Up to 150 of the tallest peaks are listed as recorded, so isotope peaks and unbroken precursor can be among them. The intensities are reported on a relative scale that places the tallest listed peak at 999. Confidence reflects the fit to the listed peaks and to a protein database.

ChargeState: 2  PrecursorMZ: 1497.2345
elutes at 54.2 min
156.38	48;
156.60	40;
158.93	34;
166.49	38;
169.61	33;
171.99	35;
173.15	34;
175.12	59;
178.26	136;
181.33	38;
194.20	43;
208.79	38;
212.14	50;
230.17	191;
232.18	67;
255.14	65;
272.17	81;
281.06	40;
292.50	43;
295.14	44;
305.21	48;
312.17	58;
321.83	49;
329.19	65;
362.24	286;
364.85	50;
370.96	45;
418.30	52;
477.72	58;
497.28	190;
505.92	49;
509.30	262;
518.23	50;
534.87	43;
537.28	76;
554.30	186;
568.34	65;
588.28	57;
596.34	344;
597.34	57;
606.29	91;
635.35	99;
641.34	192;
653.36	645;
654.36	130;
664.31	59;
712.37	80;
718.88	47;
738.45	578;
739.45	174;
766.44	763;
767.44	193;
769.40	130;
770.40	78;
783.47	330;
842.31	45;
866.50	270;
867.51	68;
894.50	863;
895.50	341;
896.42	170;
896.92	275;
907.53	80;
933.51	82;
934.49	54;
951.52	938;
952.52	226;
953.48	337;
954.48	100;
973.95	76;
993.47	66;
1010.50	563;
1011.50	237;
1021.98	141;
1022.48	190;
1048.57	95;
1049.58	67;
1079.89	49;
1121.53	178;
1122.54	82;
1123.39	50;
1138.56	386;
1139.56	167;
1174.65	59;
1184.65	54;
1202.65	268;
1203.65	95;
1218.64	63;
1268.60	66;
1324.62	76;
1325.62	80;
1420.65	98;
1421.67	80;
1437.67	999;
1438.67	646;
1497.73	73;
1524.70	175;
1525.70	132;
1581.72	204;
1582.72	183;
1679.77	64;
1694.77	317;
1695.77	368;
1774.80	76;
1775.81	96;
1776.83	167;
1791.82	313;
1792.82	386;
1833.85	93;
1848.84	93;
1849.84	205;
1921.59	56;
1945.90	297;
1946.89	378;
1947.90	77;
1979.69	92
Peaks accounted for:
y(1) 175.12
y(2) 272.17
y(3) 329.19
y(5) 497.28
y(6) 554.30
y(7) 641.34
y(8) 712.37
y(9) 769.40
y(11) 953.48
y(12) 1010.50
y(13) 1138.56
y(15) 1324.62
y(16) 1437.67
y(17) 1524.70
y(18) 1581.72
y(19) 1694.77
y(20) 1791.82
y(20) 2+ 896.42
y(21) 1848.84
y(22) 1945.90
y(23) 2+ 1021.98
b(1) 362.24
b(2) 509.30
b(3) 596.34
b(4) 653.36
b(5) 766.44
b(6) 894.50
b(7) 951.52
b(8) 1048.57
b(10) 1202.65
y(2)-NH3 255.14
y(3)-NH3 312.17
y(6)-NH3 537.28
y(12)-NH3 993.47
y(13)-NH3 1121.53
y(16)-NH3 1420.65
y(20)-NH3 1774.80
b(4)-H2O 635.35
b(7)-H2O 933.51
b(7)-NH3 934.49
a(3) 568.34
a(5) 738.45
a(6) 866.50
a(10) 1174.65
intact tag 305.21
b(3) 13C 597.34
b(4) 13C 654.36
a(5) 13C 739.45
b(5) 13C 767.44
y(9) 13C 770.40
a(6) 13C 867.51
b(6) 13C 895.50
y(20) 2+ 13C 896.92
b(7) 13C 952.52
y(11) 13C 954.48
y(12) 13C 1011.50
y(23) 2+ 13C 1022.48
b(8) 13C 1049.58
y(13)-NH3 13C 1122.54
y(13) 13C 1139.56
b(10) 13C 1203.65
y(15) 13C 1325.62
y(16) 13C 1438.67
y(17) 13C 1525.70
y(18) 13C 1582.72
y(19) 13C 1695.77
y(20)-NH3 13C 1775.81
y(20) 13C 1792.82
y(22) 13C 1946.89
y(22) 13C2 1947.90
Rank 1: [TMTpro]-GFSGLQGPPGPP[Oxidation]GSP[Oxidation]GEQGPSGASGPAGPR - good
Mods: a TMTpro tag on the N-terminus, oxidation on P12 and oxidation on P15; Monoisotopic mass: 2992.4600 Da; Error: -1.8 ppm; Share of listed intensity explained: 83%; Bonds covered: 26 of 29; Source protein: Collagen alpha-1(I) chain (COL1A1, P02452); Residues: 1112-1141; Order not fixed by the main ion series: G16-E17, P20-S21, P26-A27

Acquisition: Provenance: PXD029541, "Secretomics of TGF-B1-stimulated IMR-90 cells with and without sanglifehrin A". The sample comes from Homo sapiens. Conditioned medium (secretome) of IMR-90 fibroblasts; trypsin digestion, TMT labelling, pooling and fractionation; LC-MS/MS on an Orbitrap Fusion Lumos. Conditions of this sample: strain: IMR-90; material: lung fibroblast culture supernatant (secretome); method: TMT multiplexed, Orbitrap Fusion Lumos; extract: tryptic peptides. Enzyme used for proteolysis: trypsin.